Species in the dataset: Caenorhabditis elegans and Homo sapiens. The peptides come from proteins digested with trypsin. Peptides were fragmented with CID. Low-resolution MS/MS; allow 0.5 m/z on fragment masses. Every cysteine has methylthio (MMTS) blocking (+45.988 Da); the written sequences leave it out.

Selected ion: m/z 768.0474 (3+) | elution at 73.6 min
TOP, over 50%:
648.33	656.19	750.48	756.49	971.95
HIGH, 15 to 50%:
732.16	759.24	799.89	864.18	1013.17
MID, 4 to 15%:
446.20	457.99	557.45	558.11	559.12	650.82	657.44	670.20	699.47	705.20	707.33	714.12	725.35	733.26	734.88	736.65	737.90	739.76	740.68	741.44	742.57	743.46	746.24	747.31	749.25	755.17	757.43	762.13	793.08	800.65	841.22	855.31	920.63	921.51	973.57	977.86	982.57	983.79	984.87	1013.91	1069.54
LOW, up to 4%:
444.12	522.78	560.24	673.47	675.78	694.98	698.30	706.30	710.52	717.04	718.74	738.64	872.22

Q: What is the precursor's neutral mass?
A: A neutral mass of 2301.120 Da follows from (m/z − 1.00728) × 3.

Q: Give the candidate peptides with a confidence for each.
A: QCANLQNAIADAEQRGELALK
Confidence in the match: secure, 99%

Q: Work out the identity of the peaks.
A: y10 2+ or b5-H2O (558.11), y12 2+ (650.82), y13 2+ (707.33), b14 2+ (759.24), precursor-H2O 3+ (762.13), y15 2+ (799.89), y16 2+ (864.18), y17 2+ (920.63), y19 2+ or b19-H2O 2+ (1013.17), b20-H2O 2+ (1069.54)